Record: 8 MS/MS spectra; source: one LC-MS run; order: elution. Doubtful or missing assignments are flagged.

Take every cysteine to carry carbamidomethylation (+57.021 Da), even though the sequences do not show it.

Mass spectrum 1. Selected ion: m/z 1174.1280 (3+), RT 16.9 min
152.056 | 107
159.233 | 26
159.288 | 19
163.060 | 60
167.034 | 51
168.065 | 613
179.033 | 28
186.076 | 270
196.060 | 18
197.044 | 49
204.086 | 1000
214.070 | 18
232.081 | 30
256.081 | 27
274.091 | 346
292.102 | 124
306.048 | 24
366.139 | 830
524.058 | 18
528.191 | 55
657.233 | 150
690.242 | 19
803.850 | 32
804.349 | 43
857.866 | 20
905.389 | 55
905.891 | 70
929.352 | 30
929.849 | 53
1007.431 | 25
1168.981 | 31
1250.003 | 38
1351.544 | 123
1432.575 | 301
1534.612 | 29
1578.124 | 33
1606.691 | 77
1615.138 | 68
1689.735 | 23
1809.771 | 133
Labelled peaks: -
Suggested sequence: no reliable match

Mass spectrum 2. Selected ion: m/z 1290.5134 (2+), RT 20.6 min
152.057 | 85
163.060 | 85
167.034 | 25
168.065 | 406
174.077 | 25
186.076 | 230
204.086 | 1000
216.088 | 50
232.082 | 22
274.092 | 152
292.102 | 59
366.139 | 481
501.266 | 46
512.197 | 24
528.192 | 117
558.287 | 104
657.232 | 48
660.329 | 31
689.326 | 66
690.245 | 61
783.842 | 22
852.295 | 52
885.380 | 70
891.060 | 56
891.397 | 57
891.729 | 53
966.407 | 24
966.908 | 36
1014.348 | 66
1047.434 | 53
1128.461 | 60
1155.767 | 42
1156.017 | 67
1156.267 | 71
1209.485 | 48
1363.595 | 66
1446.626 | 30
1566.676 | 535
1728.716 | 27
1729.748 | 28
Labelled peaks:
oxonium HexNAc-2H2O: 168.065
oxonium HexNAc-H2O: 186.076
oxonium HexNAc: 204.086
oxonium HexHexNAc: 366.139
y4+: 501.266
oxonium Hex2HexNAc: 528.192
y5+: 558.287
y6+: 689.326
Y1++: 783.842
Y2++: 885.380
Y3++: 966.407
Y3++ iso1: 966.908
Y4++: 1047.434
Y5++: 1128.461
Y0+: 1363.595
Y1+: 1566.676
Suggested sequence: DVNCSVMGPQEK with an N-glycan of about 1216 Da, composition not settled
Certainty: 0.90
Runners-up: n/a

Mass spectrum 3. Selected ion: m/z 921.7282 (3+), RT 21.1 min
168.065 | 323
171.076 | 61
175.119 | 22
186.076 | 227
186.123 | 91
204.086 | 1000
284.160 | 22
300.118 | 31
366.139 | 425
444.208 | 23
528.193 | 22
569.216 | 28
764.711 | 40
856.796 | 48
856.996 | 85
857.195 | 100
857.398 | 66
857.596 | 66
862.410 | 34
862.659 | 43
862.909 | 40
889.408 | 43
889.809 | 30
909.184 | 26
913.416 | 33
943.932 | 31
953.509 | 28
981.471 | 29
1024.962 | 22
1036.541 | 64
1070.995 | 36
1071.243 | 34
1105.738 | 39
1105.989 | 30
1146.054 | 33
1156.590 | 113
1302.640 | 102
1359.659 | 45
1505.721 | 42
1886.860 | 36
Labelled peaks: -
Suggested sequence: unassigned

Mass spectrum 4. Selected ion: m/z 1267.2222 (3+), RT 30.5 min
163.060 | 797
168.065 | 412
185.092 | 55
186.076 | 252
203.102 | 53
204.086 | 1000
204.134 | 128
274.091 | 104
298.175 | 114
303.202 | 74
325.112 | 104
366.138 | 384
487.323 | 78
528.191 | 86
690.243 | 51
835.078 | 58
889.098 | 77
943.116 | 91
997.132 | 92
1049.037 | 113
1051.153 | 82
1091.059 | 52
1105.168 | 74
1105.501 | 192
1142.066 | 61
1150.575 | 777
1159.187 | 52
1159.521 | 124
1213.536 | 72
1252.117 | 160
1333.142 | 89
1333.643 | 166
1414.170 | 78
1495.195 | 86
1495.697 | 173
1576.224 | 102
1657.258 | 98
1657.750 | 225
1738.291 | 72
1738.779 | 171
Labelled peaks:
oxonium HexNAc-2H2O: 168.065
b2-H2O+: 185.092
oxonium HexNAc-H2O: 186.076
b2+: 203.102
oxonium HexNAc: 204.086
y2+: 204.134
b3-H2O+: 298.175
y3+: 303.202
oxonium HexHexNAc: 366.138
y5+: 487.323
oxonium Hex2HexNAc: 528.191
Y2+++: 835.078
Y3+++: 889.098
Y4+++: 943.116
Y5+++: 997.132
Y0++: 1049.037
Y1++: 1150.575
Y2++: 1252.117
Y3++: 1333.142
Y3++ iso1: 1333.643
Y4++: 1414.170
Y5++: 1495.195
Y5++ iso1: 1495.697
Suggested sequence: TTLVDNNTWNNSHIALVGK plus an N-glycan near 1703 Da; its composition is open
Certainty: 0.90
Runners-up: n/a

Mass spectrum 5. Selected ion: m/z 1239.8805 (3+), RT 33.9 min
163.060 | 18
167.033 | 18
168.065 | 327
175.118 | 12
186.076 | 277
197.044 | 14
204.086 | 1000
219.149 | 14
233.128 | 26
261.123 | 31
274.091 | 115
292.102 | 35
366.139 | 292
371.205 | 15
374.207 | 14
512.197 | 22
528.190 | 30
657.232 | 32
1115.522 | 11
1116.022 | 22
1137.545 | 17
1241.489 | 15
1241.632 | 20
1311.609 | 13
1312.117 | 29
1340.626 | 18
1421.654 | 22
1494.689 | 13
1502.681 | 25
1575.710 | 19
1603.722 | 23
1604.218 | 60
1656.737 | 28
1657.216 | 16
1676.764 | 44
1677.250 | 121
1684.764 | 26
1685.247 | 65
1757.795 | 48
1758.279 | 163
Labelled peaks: -
Suggested sequence: no confident match

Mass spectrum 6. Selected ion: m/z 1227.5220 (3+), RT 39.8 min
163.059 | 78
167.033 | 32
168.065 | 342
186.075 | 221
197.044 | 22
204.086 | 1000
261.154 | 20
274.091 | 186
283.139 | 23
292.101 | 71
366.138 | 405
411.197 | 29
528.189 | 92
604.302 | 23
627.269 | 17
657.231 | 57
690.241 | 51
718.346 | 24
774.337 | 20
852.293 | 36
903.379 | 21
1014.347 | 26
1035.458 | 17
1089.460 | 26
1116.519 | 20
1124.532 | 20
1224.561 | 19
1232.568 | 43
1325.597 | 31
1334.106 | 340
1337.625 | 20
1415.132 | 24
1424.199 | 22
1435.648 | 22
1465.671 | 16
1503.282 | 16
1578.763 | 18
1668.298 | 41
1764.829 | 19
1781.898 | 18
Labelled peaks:
oxonium HexNAc-2H2O: 168.065
oxonium HexNAc-H2O: 186.075
oxonium HexNAc: 204.086
y2+: 261.154
internal PAN: 283.139
oxonium HexHexNAc: 366.138
internal PANQ: 411.197
oxonium Hex2HexNAc: 528.189
y5+: 604.302
b6+: 627.269
y6+: 718.346
b7+: 774.337
b8+: 903.379
b9+: 1089.460
y10-NH3+: 1116.519
y19++: 1124.532
Y0++: 1232.568
Y1++: 1334.106
Y2++: 1435.648
Suggested sequence: TDPANQFEWLESTLNNSQQNK carrying about 1216 Da of N-glycan of unsettled composition
Certainty: 0.90
Runners-up: n/a

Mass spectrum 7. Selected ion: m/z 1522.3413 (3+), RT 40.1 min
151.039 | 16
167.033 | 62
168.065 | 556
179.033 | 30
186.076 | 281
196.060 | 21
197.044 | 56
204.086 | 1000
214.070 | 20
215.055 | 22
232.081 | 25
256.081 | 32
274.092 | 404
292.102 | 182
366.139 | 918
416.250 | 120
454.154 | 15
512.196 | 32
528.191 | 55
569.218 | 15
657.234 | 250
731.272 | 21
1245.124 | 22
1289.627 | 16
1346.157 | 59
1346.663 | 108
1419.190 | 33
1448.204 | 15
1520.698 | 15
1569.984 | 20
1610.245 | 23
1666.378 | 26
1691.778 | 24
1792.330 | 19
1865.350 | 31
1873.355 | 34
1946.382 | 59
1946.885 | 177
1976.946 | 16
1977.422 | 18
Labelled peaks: -
Suggested sequence: unknown

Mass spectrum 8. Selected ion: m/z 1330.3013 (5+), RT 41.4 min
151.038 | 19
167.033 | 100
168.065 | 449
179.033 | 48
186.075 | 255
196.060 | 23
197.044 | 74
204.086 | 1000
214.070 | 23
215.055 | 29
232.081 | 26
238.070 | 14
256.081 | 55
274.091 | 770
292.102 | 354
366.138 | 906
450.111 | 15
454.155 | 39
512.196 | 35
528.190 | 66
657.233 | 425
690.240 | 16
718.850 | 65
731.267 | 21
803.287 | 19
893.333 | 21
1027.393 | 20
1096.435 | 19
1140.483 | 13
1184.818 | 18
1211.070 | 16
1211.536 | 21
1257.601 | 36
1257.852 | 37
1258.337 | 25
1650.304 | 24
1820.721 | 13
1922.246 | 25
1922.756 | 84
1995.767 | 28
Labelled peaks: -
Suggested sequence: no confident match

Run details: Proteins digested either in solution (ISD) or by protein aggregation capture (PAC); optional plasma pretreatments coded SMSC and RPR; LC-MS/MS proteomics. The peptides result from digestion with trypsin. Spectra were acquired by HCD fragmentation.